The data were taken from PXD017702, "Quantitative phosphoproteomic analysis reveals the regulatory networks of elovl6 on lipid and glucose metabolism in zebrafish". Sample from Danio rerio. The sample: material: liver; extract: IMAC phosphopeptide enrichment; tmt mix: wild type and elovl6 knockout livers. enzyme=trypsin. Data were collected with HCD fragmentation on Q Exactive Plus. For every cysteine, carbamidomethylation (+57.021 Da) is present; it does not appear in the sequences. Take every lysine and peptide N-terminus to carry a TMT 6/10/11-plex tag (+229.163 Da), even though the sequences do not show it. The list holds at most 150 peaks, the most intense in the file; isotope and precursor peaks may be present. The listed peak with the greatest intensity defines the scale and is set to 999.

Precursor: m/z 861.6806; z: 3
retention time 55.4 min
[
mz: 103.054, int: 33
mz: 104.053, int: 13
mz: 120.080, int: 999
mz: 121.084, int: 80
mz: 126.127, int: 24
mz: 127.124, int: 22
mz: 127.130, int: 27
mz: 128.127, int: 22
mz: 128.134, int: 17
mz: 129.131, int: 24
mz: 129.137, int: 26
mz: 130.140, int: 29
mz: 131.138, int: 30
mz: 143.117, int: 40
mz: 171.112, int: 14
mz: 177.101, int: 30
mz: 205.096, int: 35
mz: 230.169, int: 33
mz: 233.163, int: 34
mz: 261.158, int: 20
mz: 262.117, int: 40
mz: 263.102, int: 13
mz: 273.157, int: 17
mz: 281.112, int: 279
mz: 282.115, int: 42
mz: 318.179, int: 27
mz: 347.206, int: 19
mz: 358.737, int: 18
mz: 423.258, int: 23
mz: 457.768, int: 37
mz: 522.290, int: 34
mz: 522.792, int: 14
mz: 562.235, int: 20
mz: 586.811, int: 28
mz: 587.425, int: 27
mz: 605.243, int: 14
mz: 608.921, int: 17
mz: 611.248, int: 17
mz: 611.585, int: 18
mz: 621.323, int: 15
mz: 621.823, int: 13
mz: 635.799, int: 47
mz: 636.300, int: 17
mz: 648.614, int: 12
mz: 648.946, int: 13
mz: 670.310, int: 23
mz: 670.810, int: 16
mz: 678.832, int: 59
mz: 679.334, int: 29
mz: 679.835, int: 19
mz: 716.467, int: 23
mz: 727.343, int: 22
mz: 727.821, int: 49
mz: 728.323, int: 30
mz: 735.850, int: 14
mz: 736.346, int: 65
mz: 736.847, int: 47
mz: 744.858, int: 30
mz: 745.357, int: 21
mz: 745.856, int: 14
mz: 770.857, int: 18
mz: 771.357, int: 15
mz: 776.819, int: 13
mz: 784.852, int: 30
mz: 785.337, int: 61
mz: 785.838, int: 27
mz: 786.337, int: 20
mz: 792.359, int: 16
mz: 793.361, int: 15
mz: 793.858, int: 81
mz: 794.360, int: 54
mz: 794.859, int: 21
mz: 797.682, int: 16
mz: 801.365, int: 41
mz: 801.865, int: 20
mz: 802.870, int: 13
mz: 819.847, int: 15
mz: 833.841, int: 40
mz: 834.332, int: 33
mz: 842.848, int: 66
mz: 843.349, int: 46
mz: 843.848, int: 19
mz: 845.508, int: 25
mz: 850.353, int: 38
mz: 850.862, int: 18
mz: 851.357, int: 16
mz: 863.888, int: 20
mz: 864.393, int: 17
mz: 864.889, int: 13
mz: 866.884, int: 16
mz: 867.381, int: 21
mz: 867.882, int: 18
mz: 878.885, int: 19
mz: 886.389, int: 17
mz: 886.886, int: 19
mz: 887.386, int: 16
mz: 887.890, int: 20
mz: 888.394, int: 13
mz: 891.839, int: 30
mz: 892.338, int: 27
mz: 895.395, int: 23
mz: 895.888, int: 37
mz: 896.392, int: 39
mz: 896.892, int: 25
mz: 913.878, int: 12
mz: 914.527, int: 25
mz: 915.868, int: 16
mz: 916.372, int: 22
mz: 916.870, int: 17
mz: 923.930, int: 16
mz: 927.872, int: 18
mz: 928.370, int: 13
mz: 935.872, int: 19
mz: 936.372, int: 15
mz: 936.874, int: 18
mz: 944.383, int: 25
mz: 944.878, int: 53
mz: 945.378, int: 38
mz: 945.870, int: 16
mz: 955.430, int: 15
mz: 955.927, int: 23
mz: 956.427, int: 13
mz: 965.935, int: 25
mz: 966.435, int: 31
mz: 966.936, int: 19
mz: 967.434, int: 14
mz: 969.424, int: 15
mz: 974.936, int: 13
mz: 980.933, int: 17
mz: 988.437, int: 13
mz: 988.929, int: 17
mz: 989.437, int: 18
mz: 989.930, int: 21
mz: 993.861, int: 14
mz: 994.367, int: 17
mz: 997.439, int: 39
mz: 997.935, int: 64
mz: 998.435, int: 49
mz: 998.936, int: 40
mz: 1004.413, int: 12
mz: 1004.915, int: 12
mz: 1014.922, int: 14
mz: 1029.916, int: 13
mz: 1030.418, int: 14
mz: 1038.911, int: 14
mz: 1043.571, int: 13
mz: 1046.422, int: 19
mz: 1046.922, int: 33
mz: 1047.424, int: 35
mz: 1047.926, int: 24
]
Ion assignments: Imm-M at 104.053 | Imm-F at 120.080 | Imm-F isotope at 121.084 | reporter ion at 126.127 | reporter ion at 127.124 | reporter ion at 127.130 | reporter ion at 128.127 | reporter ion at 128.134 | reporter ion at 129.131 | reporter ion at 129.137 | reporter ion at 130.140 | reporter ion at 131.138 | int GL-28 at 143.117 | int GL at 171.112 | int GF-28 at 177.101 | int GF at 205.096 | intact tag at 230.169 | int LF-28 at 233.163 | int LF at 261.158 | int GFG at 262.117 | y2-18 at 263.102 | y2 at 281.112 | y2 isotope at 282.115 | int FGL at 318.179 | b2^2+ at 358.737 | b3^2+ at 423.258 | b4-98^2+ at 457.768 | b5-98^2+ at 522.290 | b5-98^2+ isotope at 522.792 | b6-98^2+ at 586.811 | b1 at 587.425 | b6^2+ at 635.799 | b6^2+ isotope at 636.300 | b7-98^2+ at 670.310 | b7-98^2+ isotope at 670.810 | b2 at 716.467 | b8-98^2+ at 727.821 | b8-98^2+ isotope at 728.323 | b3 at 845.508 | b4-98 at 914.527 | b5-98 at 1043.571
Proposed peptide: KEES[Phospho]EES[Phospho]DEDMGFGLFD with an M+1 precursor - secure
Mods: phosphorylation on S4 and phosphorylation on S7; Calculated monoisotopic mass: 2581.0262 Da; Observed mass: 2582.020 Da (M+1 peak)